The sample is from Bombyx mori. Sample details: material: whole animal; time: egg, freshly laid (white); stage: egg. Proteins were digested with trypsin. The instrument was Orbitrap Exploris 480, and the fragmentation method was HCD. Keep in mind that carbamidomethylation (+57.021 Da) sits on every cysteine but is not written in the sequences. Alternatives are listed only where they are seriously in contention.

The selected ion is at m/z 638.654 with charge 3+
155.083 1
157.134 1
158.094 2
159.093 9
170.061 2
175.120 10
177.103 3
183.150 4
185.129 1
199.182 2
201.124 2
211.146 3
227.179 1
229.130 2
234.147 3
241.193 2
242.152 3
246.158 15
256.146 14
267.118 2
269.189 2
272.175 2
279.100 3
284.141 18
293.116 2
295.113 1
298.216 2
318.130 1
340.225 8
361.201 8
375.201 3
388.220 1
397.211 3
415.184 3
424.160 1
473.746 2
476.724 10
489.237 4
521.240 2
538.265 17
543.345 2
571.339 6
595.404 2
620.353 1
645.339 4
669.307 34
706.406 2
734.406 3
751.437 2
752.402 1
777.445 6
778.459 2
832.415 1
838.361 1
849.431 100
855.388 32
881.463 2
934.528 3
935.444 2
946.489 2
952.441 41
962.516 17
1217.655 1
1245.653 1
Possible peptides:
#1 GFRPLYDIPWMYEAR	99%
Modifications: none
Formula: C91H128N22O22S
Theoretical neutral mass: 1912.9294 Da
Cleavages seen: 11 of 14
Marked peaks:
y1-NH3	158.094
imm(W)	159.093
y1	175.120
a2	177.103
internal PL-CO	183.150
internal PL	211.146
y2-NH3	229.130
y2	246.158
internal PW-CO	256.146
internal MY-CO	267.118
internal YD	279.100
internal PW	284.141
internal YE	293.116
internal MY	295.113
internal WM	318.130
b3	361.201
y3	375.201
internal PWM	415.184
internal MYE	424.160
y7^2+	476.724
internal PLYD	489.237
y4-NH3	521.240
y4	538.265
a5	543.345
b5	571.339
y5	669.307
a6	706.406
b6	734.406
y6-NH3	838.361
b7	849.431
y6	855.388
a8	934.528
y7	952.441
b8	962.516
a10	1217.655
b10	1245.653